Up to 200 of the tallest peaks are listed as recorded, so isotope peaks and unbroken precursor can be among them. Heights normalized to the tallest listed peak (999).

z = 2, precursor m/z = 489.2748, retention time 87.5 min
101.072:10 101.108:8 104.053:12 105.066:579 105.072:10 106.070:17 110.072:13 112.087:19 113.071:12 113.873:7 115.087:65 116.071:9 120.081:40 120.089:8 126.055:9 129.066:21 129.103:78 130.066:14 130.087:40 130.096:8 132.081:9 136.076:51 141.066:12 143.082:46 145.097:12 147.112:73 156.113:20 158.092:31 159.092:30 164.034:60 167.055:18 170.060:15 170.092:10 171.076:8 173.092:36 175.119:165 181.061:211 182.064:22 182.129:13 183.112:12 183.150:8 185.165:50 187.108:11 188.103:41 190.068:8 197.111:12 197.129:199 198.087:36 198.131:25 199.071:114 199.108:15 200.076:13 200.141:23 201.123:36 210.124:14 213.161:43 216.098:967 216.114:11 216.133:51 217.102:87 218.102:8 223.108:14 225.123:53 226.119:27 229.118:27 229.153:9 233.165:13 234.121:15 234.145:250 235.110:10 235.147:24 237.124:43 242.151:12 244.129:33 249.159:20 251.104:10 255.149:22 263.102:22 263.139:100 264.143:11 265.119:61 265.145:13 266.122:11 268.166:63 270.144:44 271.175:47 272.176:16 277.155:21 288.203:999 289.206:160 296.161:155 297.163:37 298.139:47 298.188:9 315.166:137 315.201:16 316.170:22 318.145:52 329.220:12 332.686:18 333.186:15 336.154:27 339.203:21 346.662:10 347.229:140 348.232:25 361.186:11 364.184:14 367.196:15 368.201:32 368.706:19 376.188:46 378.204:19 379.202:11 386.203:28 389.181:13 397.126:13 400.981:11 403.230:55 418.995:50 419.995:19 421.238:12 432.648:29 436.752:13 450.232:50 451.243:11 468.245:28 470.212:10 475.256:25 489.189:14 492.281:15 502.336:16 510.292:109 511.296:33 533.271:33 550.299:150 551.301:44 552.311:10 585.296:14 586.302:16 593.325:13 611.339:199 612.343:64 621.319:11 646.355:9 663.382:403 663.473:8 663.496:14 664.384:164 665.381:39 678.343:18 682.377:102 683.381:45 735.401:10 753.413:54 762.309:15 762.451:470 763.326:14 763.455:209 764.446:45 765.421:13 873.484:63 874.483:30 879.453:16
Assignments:
101.072 Q immonium
112.087 R-17 immonium
120.081 F immonium
158.092 y1-17
175.119 y1
185.165 internal VL-28
188.103 a2
198.087 b2-18
199.071 b2-17
200.076 b2-17 isotope
201.123 internal DL-28
213.161 internal VL
216.098 b2
217.102 b2 isotope
229.118 internal DL
235.110 internal FD-28
263.102 internal FD
271.175 y2-17
272.176 y2-17 isotope
288.203 y2
289.206 y2 isotope
298.139 b3-17
315.166 b3
316.170 b3 isotope
376.188 internal LFD
386.203 y3-17
403.230 y3
436.752 y7-18^2+
475.256 internal VLFD
533.271 y4-17
550.299 y4
551.301 y4 isotope
646.355 y5-17
663.382 y5
664.384 y5 isotope
665.381 y5 2nd isotope
762.451 y6
763.455 y6 isotope
873.484 y7-17
874.483 y7-17 isotope
Candidate sequences:
1. SQVLFDLR, 0.99
PTMs: none | Elemental formula: C44H72N12O13 | Error: +0.9 ppm | Matched intensity: 52% | Bond coverage: 6 of 7 | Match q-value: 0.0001

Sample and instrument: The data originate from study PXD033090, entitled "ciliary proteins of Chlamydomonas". This one is from Chlamydomonas reinhardtii. Recorded for this sample: strain: 21gr (CC-1690, mt+); genotype: wild type; material: cilia. The proteins underwent trypsin digestion. For these measurements the instrument was Q Exactive HF and fragmentation was done by HCD.